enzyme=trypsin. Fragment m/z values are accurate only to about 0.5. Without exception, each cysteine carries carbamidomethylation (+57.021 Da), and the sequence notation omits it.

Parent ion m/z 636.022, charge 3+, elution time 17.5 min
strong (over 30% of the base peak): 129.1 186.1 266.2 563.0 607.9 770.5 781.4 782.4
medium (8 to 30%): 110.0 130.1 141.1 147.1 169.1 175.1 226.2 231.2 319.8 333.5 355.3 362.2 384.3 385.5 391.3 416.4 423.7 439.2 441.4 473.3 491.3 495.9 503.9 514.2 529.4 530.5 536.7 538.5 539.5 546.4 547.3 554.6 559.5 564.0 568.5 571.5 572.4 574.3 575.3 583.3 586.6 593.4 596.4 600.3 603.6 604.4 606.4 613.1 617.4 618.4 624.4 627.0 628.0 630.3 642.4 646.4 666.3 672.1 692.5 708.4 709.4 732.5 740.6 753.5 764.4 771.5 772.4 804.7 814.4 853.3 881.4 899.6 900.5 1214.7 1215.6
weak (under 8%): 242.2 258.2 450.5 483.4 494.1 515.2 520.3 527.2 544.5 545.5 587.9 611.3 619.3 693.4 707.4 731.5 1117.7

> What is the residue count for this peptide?
The peptide has 18 residues.

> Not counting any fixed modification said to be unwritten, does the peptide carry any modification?
Negative.

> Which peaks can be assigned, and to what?
y1 +K 147.1 | y3 +SQ 362.2 | y4 +E 491.3 | y5 +I 604.4 | y6 +K 732.5 | y7 2+ +V 416.4 | y11 1117.7 | y11 2+ 559.5 | y12 +P 1214.7 | y12 2+ 607.9 | y13 2+ +K 672.1 | y14 2+ +H 740.6 | y15 2+ +K 804.7 | b2 +AN 186.1 | b6 692.5 | b11 2+ 538.5 | b12 2+ +V 587.9 | b14 2+ +KI 708.4 | y1-H2O 129.1 | y2-NH3 258.2 | y7-NH3 814.4 | y14-H2O 2+ 731.5 | b2-NH3 169.1 | b5-H2O 546.4 | precursor-H2O 3+ 630.3 | immonium H 110.0 | b6 iso1 693.4 | y12 iso1 1215.6

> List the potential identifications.
ANIKHKPGGGDVKIESQK
ID confidence: 99%
Alternative assignments: -

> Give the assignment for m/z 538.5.
The signal at m/z 538.5 is annotated b11 2+: the first 11 residues (ANIKHKPGGGD), charge 2+.

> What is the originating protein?
Microtubule-associated protein 4 (Map4, P27546), residues 1016 to 1033.